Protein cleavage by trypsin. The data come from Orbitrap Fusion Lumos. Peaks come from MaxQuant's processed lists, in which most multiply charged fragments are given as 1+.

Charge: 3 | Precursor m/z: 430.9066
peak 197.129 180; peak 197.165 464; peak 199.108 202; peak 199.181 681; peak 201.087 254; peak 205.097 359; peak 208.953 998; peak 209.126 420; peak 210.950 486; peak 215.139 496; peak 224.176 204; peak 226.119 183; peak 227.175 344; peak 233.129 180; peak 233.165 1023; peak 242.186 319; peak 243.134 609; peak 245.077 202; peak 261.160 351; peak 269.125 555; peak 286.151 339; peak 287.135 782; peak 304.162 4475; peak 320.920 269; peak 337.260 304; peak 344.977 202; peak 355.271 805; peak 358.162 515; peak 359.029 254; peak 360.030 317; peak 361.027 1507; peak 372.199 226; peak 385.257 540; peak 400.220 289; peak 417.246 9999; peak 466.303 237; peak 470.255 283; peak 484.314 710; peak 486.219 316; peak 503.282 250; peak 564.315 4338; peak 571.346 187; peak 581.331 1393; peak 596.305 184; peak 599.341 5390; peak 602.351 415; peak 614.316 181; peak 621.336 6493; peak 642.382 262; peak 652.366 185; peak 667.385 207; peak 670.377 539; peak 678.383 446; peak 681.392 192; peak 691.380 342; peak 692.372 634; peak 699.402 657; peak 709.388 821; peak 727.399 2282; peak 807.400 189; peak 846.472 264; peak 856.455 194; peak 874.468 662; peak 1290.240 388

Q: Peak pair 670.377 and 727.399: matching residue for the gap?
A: The difference is 57.022, which corresponds to glycine (G), residue mass 57.021.

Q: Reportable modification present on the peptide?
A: None to report.

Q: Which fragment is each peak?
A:
417.246: y3
621.336: y5
599.341: b5
304.162: y2
564.315: y4
727.399: b7
581.331: b5-H2O
233.165: internal-FI-CO
709.388: b7-H2O
355.271: b3
287.135: y2-NH3
484.314: b4
199.181: internal-LL-CO
874.468: b8
699.402: a7
692.372: y6
243.134: internal-LE
670.377: b6
358.162: internal-LED
215.139: internal-LE-CO
209.126: y3++
205.097: internal-GF
261.160: internal-FI
227.175: internal-LL
286.151: y2-H2O
242.186: b2
337.260: b3-H2O
400.220: y3-NH3
846.472: a8
642.382: a6
466.303: b4-H2O
224.176: b2-H2O
245.077: internal-ED
856.455: b8-H2O
807.400: y7
571.346: a5
652.366: b6-H2O

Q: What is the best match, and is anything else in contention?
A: KLLEDAGFIER
Chance of being right: 0.99
Alternatives: none found

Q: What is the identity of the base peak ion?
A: m/z 417.246 corresponds to y3, i.e. the last 3 residues (IER), charge 1+.